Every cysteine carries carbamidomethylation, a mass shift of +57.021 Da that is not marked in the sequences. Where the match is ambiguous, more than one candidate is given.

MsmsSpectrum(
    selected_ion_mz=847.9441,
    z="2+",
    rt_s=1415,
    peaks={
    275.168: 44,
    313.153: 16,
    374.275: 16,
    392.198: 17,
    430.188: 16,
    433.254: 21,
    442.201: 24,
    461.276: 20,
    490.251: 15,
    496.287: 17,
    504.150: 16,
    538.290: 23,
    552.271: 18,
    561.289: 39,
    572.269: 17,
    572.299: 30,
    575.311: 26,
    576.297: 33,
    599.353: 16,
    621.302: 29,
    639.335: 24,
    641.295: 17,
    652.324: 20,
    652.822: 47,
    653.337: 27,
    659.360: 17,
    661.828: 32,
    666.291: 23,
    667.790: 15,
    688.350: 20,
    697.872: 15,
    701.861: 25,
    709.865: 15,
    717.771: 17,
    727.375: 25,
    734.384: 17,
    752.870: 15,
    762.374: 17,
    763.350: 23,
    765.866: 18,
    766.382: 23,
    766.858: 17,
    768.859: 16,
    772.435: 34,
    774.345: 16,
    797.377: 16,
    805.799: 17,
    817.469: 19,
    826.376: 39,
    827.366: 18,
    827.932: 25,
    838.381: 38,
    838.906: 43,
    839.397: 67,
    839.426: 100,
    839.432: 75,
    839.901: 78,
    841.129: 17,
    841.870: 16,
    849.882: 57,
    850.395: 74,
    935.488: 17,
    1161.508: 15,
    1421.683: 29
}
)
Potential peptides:
#1 IYRPEIYNANSVAGK - 0.99
Modifications: none | Precursor error: -3.0 ppm | Cleavages seen: 8 of 14 | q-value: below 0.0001 | Precursor neutral mass: 1693.874 Da
Peak annotations: 275.168 -> y3+; 433.254 -> b3+; 461.276 -> y5+; 496.287 -> int(RPEI); 552.271 -> b9-NH3++; 575.311 -> y6+; 652.324 -> b11-H2O++; 652.822 -> b11-NH3++; 659.360 -> b5+; 701.861 -> b12-H2O++; 709.865 -> y13++; 766.382 -> b14-NH3++; 772.435 -> b6+; 839.432 -> prec-NH3++; 935.488 -> b7+

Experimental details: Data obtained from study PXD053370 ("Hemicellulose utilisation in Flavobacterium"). The sample analysed here came from Flavobacterium sp. F52. Recorded for this sample: material: whole cells; medium: minimal A medium with glucose. Proteins were proteolysed with trypsin. Which instrument? Orbitrap Fusion.